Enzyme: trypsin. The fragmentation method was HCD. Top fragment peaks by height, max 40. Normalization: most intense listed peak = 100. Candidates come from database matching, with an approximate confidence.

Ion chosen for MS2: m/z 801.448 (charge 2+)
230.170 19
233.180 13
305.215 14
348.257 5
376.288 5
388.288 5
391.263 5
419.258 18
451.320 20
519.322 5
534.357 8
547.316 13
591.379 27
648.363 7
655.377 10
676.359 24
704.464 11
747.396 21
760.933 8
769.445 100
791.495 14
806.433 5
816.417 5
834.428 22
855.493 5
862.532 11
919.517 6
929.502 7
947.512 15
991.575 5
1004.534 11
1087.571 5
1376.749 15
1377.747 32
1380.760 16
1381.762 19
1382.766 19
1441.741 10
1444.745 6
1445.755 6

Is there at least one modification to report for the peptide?
Yep: a TMTpro tag on the N-terminus, oxidation on M8 and a TMTpro tag on K9.

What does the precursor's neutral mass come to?
Multiplying (m/z − 1.00728) by 2 gives a neutral mass of 1600.881 Da.

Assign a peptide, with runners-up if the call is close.
#1 [+304.2071]-NQEASLGM[+15.9949]K[+304.2071]	confident

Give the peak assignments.
intact tag at 305.22, a1 at 391.26, b1 at 419.26, y1 at 451.32, a2 at 519.32, y2-CH4SO at 534.36, b2 at 547.32, y3-CH4SO at 591.38, a3 at 648.36, y3 at 655.38, b3 at 676.36, y4-CH4SO at 704.46, b4 at 747.40, prec-CH4SO 2+ at 769.45, y5-CH4SO at 791.50, a5 at 806.43, b5-H2O at 816.42, b5 at 834.43, y5 at 855.49, y6-CH4SO at 862.53, a6 at 919.52, b6-H2O at 929.50, b6 at 947.51, y7-CH4SO at 991.58, b7 at 1004.53, b8-CH4SO at 1087.57

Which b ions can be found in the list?
b1, b2, b3, b4, b5, b6 and b7.

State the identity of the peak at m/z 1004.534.
m/z 1004.534, ion b7, the first 7 residues (NQEASLG), charge 1+.